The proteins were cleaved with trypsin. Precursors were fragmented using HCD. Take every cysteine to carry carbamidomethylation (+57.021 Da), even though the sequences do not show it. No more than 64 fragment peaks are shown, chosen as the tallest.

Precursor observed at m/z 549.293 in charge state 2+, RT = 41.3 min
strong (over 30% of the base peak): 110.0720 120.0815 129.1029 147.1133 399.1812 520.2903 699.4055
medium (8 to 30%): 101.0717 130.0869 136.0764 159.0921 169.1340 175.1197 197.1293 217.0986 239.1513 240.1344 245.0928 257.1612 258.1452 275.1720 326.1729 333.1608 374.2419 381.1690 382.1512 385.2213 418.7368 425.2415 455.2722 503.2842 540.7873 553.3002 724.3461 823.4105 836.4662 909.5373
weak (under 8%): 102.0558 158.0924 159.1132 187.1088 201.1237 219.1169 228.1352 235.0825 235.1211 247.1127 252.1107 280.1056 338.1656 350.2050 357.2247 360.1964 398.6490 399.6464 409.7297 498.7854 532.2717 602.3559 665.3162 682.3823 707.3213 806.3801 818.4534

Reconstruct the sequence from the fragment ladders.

Precursor at m/z 549.293 and 2+, hence neutral mass 1096.571 Da.

y series | from C-terminus | start H2O + H+ (19.018):
y1 147.1133: +128.0955 = K
y2 275.1720: +128.0587 = Q
y3 374.2419: +99.0699 = V
y4 503.2842: +129.0423 = E
y5 602.3559: +99.0717 = V
y6 699.4055: +97.0496 = P
y7 836.4662: +137.0607 = H
Delta (MH+ - last y): 261.11 = possibly F + N

The b-ion series, read from the N-terminus, with a start of 1.007 (one proton):
b(n) 399.1812: +398.1739 = residues not identified by this step
b(n) 724.3461: +325.1649 = residues not identified by this step
b(n) 823.4105: +99.0644 = V
MH+ minus water minus the last b ion: 256.16 = possibly K + Q

Sequence with mass gaps: <gap 261.11>HPVEVQK.

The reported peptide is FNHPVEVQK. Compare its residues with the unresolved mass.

261.11: FN, 261.111 by calculation
Calculated mass 1096.567 Da; observed 1096.571 Da.

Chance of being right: 0.99
Ion assignments: 101.07 imm Q | 102.06 imm E | 110.07 imm H | 120.08 imm F | 129.10 y(1)-18 | 130.09 y(1)-17 | 147.11 y(1) | 169.13 internal PV-28 | 197.13 internal PV | 228.14 internal VQ | 235.12 internal HP | 245.09 b(2)-17 | 252.11 internal NH | 257.16 y(2)-18 | 258.15 y(2)-17 | 275.17 y(2) | 326.17 internal PVE | 350.21 y(6)(2+) | 374.24 y(3) | 381.17 b(3)-18 | 382.15 b(3)-17 | 399.18 b(3) | 409.73 y(7)-18(2+) | 418.74 y(7)(2+) | 425.24 internal PVEV | 503.28 y(4) | 553.30 internal PVEVQ | 602.36 y(5) | 682.38 y(6)-17 | 699.41 y(6) | 707.32 b(6)-17 | 724.35 b(6) | 806.38 b(7)-17 | 818.45 y(7)-18 | 823.41 b(7) | 836.47 y(7)